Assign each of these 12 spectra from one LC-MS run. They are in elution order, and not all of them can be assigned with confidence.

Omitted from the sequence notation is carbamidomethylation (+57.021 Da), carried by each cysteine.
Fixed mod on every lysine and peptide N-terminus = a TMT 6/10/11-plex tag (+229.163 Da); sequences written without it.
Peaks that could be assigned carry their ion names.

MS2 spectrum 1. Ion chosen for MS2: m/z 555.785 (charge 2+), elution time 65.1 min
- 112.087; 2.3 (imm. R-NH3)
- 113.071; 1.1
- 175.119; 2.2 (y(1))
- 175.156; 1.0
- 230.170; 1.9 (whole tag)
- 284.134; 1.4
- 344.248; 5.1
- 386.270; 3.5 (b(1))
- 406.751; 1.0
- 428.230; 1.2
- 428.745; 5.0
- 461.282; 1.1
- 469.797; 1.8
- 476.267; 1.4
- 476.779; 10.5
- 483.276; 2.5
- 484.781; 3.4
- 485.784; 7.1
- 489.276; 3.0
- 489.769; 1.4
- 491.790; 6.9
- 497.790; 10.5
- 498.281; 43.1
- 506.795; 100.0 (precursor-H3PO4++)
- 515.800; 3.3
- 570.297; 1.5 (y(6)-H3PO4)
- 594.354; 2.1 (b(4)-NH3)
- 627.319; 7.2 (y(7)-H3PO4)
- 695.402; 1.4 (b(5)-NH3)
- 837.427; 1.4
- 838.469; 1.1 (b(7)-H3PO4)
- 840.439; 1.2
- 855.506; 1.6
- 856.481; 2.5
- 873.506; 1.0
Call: RGPATGS[Phospho]R
Match confidence: 0.70
Could also be: RGPAT[Phospho]GSR (prob. 0.20)
Measured neutral mass: 1109.555 Da

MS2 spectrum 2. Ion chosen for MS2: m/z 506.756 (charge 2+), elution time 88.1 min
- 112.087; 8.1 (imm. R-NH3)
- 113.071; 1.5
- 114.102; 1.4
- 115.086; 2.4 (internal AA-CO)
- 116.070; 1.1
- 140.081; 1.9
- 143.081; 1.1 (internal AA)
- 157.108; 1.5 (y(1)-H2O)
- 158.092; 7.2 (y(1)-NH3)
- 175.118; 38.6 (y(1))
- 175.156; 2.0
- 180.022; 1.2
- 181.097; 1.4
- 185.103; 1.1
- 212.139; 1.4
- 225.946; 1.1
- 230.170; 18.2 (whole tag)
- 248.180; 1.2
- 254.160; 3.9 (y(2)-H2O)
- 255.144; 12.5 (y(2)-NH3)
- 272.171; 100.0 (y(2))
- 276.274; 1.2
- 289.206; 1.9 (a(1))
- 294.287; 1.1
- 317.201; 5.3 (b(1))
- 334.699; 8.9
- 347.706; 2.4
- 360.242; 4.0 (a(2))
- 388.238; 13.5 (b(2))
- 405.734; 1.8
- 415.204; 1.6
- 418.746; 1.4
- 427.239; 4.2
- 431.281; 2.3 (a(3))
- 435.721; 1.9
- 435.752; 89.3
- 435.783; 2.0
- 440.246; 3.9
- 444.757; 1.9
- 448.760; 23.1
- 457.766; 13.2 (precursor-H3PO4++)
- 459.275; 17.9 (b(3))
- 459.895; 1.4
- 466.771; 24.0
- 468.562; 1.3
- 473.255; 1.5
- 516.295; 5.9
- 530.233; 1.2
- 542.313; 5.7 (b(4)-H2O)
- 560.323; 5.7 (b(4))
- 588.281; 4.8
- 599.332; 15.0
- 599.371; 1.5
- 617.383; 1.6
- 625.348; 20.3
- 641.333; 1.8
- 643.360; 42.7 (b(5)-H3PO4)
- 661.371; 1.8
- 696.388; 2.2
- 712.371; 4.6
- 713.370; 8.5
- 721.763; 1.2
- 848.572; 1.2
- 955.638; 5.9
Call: SAATT[Phospho]PR
Match confidence: 0.99
Measured neutral mass: 1011.497 Da
Order not shown by the fragments: none

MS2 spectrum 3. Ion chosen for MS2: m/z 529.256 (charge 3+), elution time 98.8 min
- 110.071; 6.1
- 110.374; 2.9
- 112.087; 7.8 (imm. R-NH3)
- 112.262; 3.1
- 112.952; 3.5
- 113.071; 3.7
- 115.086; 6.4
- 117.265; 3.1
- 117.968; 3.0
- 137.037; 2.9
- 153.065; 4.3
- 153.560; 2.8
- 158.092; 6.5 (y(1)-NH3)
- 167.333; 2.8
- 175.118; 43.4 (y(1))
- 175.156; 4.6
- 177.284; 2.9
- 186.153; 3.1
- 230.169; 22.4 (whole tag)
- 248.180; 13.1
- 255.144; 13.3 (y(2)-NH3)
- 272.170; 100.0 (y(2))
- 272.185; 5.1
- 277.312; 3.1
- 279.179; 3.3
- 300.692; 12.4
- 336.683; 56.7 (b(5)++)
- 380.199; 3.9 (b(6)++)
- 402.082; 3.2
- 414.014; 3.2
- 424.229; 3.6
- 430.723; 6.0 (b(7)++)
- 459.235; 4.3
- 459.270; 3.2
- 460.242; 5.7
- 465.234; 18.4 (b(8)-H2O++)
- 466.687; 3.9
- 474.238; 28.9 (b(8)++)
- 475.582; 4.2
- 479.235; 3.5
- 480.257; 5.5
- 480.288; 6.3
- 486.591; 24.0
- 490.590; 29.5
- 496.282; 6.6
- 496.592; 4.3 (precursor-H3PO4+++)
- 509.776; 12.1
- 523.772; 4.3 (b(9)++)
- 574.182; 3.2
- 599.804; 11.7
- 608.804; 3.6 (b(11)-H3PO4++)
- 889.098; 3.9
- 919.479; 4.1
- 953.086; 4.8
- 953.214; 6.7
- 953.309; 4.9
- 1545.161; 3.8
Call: RGGGDSTSVST[Phospho]PR
Match confidence: 0.65
Could also be: RGGGDSTS[Phospho]VSTPR (prob. 0.25); RGGGDSTSVS[Phospho]TPR (prob. 0.05)
From protein: 5'-nucleotidase (CHLRE_03g180600v5, A0A2K3DXR8)
Location: 23-35
Measured neutral mass: 1584.746 Da

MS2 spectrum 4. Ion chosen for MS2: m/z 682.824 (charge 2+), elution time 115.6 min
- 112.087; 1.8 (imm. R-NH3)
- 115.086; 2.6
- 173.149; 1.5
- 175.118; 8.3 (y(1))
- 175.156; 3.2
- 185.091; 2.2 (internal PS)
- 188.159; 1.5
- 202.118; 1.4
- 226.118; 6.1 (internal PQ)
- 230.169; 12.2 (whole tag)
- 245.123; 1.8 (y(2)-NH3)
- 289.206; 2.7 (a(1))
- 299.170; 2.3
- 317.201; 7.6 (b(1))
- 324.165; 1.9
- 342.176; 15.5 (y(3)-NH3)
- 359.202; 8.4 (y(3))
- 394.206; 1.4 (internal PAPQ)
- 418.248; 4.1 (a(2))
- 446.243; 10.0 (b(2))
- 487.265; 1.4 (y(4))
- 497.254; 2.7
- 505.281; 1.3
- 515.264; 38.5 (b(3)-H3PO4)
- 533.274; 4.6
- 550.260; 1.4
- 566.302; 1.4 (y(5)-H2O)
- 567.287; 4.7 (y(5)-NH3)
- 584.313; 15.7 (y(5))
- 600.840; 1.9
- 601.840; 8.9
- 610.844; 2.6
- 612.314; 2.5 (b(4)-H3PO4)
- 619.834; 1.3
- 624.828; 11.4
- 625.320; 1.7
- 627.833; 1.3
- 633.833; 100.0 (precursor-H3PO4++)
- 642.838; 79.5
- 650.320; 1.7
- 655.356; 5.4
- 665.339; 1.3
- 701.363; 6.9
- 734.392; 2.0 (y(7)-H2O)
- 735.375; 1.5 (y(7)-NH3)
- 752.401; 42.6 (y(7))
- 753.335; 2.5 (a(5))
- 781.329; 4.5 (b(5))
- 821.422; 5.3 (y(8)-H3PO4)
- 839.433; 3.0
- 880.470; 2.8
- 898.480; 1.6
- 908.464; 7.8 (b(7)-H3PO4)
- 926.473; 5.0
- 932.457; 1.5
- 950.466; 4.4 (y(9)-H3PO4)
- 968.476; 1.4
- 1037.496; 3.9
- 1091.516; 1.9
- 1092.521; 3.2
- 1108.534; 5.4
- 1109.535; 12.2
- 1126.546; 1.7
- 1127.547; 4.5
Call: SES[Phospho]PAPQPSR
Match confidence: 0.99
From protein: VIT domain-containing protein (CHLRE_06g297800v5, A0A2K3DQQ3)
Location: 1721-1730
Measured neutral mass: 1363.633 Da
Order not shown by the fragments: P4-A5, P8-S9

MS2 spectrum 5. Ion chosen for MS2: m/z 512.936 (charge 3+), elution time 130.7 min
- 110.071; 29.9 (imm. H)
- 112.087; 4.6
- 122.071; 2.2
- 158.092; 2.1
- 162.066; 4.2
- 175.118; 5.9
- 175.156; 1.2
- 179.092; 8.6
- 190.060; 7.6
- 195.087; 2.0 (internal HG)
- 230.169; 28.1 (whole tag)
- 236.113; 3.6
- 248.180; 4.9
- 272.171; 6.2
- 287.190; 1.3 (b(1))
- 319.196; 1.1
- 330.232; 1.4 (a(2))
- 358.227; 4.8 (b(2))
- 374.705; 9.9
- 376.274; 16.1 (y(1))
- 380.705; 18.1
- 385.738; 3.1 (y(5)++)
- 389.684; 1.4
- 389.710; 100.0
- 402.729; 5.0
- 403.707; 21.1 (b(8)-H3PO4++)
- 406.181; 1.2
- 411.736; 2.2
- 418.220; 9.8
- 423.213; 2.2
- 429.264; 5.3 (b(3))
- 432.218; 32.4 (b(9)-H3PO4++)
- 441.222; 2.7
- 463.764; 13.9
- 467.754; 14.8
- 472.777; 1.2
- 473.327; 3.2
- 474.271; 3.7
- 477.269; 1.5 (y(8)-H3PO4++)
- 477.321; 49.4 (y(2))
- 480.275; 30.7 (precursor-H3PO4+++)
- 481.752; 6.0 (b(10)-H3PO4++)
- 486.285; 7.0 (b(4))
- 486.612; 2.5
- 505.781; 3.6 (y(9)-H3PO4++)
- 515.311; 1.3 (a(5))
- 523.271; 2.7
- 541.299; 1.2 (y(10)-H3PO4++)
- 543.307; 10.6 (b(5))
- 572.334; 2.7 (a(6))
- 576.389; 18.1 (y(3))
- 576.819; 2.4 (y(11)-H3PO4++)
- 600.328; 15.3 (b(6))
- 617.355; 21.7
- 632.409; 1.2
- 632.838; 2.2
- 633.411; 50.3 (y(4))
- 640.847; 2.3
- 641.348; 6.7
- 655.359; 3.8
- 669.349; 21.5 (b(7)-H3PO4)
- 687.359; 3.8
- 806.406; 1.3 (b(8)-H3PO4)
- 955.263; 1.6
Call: GAAGGGS[Phospho]HGVTK
Match confidence: 0.99
From protein: PGG domain-containing protein (CHLRE_04g227950v5, A0A2K3DUR2)
Location: 188-199
Measured neutral mass: 1535.786 Da
Order not shown by the fragments: none

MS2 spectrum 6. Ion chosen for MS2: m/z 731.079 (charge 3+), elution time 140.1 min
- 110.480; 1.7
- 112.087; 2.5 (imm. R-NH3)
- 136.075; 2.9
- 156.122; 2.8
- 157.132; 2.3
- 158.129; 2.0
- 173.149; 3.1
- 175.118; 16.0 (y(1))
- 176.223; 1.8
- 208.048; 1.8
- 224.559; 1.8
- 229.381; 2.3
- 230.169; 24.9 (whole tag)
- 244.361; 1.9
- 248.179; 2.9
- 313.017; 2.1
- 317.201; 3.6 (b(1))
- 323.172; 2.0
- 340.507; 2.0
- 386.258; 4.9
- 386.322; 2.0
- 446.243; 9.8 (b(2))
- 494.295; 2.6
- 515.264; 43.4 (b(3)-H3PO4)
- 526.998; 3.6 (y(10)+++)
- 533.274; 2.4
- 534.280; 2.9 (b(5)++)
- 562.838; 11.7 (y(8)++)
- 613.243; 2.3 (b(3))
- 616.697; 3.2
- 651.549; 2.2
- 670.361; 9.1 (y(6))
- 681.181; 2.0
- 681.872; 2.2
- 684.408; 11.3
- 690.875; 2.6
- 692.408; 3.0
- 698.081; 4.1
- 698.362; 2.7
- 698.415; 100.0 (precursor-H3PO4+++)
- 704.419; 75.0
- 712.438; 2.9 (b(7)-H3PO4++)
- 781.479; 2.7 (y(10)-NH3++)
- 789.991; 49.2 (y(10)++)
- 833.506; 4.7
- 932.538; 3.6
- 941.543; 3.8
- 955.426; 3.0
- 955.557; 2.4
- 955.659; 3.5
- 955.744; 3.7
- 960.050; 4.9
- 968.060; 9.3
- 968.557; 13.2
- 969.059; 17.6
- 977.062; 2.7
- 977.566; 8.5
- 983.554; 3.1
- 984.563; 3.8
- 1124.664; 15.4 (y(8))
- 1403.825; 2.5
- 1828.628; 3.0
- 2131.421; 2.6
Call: SES[Phospho]PKPKPQAQAR
Match confidence: 0.99
From protein: Uncharacterized protein (CHLRE_17g727550v5, A0A2K3CQR7)
Location: 1365-1377
Measured neutral mass: 2190.215 Da
Order not shown by the fragments: P4-K5, P6-K7, P8-A12

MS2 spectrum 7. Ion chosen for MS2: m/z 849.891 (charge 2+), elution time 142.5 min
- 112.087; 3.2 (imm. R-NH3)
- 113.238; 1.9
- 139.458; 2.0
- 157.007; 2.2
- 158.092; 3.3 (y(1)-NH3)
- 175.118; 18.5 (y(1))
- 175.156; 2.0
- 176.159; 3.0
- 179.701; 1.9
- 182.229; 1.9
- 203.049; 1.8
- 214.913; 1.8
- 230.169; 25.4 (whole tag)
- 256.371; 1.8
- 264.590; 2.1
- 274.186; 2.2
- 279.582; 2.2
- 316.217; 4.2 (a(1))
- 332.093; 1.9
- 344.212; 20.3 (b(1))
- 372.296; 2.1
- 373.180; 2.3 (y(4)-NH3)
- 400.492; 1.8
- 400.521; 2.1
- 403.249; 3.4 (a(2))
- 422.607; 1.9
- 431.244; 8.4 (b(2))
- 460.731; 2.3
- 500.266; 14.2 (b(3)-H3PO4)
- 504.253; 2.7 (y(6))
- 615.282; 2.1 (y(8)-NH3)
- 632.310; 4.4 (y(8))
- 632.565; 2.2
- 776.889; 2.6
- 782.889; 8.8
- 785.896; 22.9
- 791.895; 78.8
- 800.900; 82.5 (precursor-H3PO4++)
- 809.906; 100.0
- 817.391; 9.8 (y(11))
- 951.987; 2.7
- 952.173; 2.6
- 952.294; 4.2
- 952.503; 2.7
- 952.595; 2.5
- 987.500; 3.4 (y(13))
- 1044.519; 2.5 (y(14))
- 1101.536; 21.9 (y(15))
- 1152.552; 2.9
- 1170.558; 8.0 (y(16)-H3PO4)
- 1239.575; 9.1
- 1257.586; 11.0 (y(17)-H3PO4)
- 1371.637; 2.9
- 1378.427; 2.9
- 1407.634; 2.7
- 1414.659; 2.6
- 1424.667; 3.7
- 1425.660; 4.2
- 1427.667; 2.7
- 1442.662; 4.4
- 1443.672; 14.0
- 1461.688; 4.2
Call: NSS[Phospho]GGGLGGAGAGGAGSR
Match confidence: 0.99
From protein: Uncharacterized protein (CHLRE_12g542700v5, A0A2K3D6S4)
Location: 486-503
Measured neutral mass: 1697.767 Da
Order not shown by the fragments: G6-L7, G8-A10, G11-A12, G13-S17

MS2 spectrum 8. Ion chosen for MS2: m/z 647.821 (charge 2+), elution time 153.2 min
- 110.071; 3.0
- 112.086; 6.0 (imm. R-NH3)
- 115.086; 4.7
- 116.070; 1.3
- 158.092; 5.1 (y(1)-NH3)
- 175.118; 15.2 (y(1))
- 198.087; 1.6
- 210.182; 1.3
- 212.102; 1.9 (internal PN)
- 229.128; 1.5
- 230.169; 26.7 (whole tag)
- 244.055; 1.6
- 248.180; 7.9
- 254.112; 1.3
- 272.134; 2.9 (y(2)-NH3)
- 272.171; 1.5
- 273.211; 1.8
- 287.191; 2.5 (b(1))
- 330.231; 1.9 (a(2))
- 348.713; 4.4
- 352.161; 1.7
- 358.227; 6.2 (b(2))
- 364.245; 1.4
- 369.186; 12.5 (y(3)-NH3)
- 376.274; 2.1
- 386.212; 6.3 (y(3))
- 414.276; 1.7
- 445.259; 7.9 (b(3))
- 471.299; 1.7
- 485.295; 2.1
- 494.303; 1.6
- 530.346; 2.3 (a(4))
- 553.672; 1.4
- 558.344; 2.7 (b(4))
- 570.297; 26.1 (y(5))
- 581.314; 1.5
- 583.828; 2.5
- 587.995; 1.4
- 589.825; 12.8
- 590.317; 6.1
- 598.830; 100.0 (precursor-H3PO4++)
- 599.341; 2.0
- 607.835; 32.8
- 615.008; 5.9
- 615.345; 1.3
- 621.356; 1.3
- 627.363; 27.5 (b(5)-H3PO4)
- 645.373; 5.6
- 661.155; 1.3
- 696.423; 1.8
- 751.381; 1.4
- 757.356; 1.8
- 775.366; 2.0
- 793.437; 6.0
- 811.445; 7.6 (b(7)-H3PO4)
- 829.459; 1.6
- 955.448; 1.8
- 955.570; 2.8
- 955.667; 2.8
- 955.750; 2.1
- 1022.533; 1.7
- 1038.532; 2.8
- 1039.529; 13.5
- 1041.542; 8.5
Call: GASLS[Phospho]PSPNR
Match confidence: 0.85
Could also be: GASLSPS[Phospho]PNR (prob. 0.15)
From protein: Flagellar associated protein (CHLRE_06g268650v5, A0A2K3DN67)
Location: 310-319
Measured neutral mass: 1293.627 Da
Order not shown by the fragments: P6-S7, P8-N9

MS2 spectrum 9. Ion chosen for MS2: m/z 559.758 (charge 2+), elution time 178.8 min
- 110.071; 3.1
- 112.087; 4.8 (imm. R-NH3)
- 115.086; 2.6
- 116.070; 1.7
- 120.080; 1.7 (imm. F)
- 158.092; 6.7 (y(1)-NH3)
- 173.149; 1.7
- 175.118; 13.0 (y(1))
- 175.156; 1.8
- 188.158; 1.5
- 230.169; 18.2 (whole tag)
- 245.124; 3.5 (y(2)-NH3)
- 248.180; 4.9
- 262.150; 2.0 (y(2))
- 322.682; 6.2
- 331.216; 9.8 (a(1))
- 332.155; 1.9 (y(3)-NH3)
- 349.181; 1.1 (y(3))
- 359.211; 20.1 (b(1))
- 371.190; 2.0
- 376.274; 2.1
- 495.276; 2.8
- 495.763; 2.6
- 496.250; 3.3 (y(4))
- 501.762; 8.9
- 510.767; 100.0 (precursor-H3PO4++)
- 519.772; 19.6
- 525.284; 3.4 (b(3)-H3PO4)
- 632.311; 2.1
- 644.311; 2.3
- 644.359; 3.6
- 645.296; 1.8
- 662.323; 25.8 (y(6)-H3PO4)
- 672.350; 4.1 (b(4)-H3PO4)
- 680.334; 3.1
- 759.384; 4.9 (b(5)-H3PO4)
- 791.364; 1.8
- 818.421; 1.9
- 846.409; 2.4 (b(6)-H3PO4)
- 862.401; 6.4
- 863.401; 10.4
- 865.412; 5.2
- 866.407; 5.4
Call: EPS[Phospho]FSSR
Match confidence: 0.99
From protein: Nephrocystin 3-like N-terminal domain-containing protein (CHLRE_03g159350v5, A0A2K3DW96)
Location: 227-233
Measured neutral mass: 1117.501 Da
Order not shown by the fragments: P2-S3

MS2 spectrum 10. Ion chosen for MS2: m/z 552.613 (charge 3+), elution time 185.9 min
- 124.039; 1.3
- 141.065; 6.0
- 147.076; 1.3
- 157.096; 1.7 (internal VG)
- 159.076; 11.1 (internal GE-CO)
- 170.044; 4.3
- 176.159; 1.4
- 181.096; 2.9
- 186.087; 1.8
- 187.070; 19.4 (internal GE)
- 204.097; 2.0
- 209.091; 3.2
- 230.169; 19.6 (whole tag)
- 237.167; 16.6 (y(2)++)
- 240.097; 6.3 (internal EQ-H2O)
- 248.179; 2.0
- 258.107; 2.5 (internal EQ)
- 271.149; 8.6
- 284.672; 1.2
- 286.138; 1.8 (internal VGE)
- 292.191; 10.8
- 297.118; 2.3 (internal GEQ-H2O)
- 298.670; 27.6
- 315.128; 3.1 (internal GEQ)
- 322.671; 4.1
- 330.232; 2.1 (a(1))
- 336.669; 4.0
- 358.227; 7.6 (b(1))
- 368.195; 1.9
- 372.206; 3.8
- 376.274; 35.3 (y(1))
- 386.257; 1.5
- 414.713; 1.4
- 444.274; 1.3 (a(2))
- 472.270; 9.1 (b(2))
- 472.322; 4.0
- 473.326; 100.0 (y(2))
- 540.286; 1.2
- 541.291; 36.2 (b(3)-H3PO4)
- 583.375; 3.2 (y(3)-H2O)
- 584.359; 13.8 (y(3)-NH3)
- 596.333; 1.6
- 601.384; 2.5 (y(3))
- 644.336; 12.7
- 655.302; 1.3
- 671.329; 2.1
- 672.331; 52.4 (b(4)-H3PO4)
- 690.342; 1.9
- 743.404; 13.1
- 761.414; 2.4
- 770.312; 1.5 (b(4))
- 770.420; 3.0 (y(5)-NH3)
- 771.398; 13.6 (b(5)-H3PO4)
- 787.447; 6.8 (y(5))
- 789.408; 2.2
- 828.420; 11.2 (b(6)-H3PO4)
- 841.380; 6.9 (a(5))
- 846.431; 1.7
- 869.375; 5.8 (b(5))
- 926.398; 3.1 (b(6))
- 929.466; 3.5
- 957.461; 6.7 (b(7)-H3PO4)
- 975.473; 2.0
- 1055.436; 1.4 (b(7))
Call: QNS[Phospho]MVGEQPK
Match confidence: 0.99
From protein: Uncharacterized protein (CHLRE_10g450450v5, A0A2K3DB52)
Location: 314-323
Measured neutral mass: 1654.817 Da
Order not shown by the fragments: S3-M4

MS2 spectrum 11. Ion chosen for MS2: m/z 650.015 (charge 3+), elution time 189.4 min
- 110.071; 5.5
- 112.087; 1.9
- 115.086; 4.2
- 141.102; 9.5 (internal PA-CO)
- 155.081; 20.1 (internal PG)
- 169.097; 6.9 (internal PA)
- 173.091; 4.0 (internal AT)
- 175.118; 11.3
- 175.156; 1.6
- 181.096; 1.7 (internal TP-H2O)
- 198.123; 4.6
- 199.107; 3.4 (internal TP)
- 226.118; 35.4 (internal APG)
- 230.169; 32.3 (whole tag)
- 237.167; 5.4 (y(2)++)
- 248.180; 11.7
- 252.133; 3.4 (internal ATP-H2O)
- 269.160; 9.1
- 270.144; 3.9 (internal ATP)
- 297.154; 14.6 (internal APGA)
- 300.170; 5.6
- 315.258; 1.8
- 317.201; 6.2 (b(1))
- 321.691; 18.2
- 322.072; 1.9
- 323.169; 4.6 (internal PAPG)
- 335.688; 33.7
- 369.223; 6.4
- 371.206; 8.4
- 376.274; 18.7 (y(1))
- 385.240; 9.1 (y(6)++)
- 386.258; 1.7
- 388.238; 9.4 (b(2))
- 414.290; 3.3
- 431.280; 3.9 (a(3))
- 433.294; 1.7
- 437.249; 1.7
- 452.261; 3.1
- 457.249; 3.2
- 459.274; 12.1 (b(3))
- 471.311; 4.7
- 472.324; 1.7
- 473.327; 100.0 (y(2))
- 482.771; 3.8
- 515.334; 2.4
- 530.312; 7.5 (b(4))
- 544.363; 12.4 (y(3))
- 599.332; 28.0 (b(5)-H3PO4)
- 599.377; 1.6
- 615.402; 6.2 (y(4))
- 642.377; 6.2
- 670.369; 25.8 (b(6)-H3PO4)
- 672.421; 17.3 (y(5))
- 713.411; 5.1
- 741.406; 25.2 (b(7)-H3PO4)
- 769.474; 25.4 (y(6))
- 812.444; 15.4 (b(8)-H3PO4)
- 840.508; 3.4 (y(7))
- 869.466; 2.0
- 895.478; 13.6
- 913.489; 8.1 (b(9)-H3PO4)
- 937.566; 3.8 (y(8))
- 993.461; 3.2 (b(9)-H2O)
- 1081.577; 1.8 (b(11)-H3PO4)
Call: SAAAS[Phospho]AAATPAPGAAPK
Match confidence: 0.99
From protein: Uncharacterized protein (CHLRE_01g029350v5, A0A2K3E6N2)
Location: 588-604
Measured neutral mass: 1947.023 Da
Order not shown by the fragments: S5-T9

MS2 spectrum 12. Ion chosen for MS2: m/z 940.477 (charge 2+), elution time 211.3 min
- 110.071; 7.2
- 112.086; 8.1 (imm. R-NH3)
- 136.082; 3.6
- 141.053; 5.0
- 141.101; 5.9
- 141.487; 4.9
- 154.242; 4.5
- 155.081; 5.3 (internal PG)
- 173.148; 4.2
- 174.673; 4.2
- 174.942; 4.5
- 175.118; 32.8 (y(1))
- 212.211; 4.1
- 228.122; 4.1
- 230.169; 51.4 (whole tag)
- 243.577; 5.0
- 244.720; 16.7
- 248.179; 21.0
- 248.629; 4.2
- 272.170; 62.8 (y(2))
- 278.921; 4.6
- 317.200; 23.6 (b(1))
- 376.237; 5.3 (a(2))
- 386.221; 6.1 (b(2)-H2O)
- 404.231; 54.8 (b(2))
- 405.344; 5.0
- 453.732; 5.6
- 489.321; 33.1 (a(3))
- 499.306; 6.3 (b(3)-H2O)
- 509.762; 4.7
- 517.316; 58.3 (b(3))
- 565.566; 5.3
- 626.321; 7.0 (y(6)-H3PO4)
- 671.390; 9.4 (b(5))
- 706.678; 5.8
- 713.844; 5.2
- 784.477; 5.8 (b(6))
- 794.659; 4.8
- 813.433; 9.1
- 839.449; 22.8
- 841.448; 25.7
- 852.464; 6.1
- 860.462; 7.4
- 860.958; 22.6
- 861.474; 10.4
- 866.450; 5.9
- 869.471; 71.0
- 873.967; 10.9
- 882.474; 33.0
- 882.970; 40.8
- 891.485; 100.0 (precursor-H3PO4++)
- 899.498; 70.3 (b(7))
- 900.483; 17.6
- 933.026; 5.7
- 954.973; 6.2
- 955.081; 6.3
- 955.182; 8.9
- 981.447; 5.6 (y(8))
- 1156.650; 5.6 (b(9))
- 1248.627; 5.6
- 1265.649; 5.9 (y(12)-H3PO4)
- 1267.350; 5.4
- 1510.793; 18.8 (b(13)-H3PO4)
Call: SSLPGIDTRPSTS[Phospho]PR
Match confidence: 0.90
From protein: Trichohyalin-plectin-homology domain-containing protein (CHLRE_14g629200v5, A8IUX7)
Location: 90-104
Measured neutral mass: 1878.939 Da
Order not shown by the fragments: P4-G5, T8-R9, P10-S13

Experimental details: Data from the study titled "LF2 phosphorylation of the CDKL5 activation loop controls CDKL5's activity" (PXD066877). Sampled organism(s): Chlamydomonas reinhardtii. Flagella proteins separated by SDS-PAGE, in-gel trypsin digestion, TMT 6-plex labelling, high-pH reversed-phase fractionation (8 fractions) or Fe-NTA phosphopeptide enrichment; nanoLC C18 on Q Exactive Plus or Orbitrap Fusion. The sample: method: TMT 6-plex, Q Exactive Plus. Enzyme used for proteolysis: trypsin. Precursors were fragmented using HCD.